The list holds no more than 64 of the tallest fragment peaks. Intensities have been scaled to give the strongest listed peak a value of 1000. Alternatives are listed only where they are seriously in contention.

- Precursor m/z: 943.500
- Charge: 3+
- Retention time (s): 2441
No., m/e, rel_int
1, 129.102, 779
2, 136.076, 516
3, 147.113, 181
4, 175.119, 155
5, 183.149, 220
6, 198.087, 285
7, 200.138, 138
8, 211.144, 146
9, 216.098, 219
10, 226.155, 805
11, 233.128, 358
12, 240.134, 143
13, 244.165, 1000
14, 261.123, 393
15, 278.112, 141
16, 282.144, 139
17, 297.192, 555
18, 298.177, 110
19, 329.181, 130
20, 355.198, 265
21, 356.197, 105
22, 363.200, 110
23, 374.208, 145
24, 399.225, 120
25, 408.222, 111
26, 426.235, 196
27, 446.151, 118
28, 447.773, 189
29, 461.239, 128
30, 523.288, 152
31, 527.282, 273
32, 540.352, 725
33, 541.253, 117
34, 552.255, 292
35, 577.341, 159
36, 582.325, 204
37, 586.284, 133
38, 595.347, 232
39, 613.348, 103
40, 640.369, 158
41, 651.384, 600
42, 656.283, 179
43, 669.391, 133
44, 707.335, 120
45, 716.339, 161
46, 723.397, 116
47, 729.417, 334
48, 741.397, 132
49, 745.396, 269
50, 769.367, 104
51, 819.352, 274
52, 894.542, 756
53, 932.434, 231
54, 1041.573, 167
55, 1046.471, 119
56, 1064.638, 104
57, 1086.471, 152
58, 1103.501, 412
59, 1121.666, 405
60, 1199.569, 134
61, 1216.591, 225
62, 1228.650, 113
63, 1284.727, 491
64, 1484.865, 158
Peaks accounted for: 147.11 is y1 +K, 244.17 is y2 +P, 540.35 is y5 +PAK, 669.39 is y6 +E, 894.54 is y8 +PK, 447.77 is y8^2, 1064.64 is y10 +GL, 1121.67 is y11 +G, 1284.73 is y12 +Y, 1484.87 is y14 +SI, 261.12 is b2 +YP, 374.21 is b3 +L, 461.24 is b4 +S, 819.35 is b7 +QDD, 932.43 is b8 +I, 1046.47 is b9 +N, 1103.50 is b10 +G, 1216.59 is b11 +I, 129.10 is y1-H2O, 226.16 is y2-H2O, 651.38 is y6-H2O, 356.20 is b3-H2O, 1086.47 is b10-NH3, 1199.57 is b11-NH3, 233.13 is a2, 183.15 is internal PL-CO, 198.09 is internal SQ-H2O, 200.14 is internal AK, 211.14 is internal PL, 216.10 is internal SQ, 278.11 is internal YGG, 297.19 is internal PAK, 298.18 is internal PLS, 329.18 is internal LSQ, 355.20 is internal PKE, 426.24 is internal PLSQ, 446.15 is internal SQDD, 523.29 is internal PKEPA, 136.08 is imm. Y
Call: YPLSQDDINGIQSIYGGLPKEPAKPK
Match confidence: 95%
Molecular formula: C128H202N32O40
Monoisotopic mass: 2827.4756 Da
Bond coverage: 17 of 25
Measured neutral mass: 2827.478 Da
Stretches of unproven order: Y1-P2, Q5-D7, S13-I14, G17-L18, P19-K20, P22-K24

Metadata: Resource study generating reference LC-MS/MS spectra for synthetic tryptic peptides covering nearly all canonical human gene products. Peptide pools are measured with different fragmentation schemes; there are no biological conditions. These are HCD spectra. Source: synthetic peptides.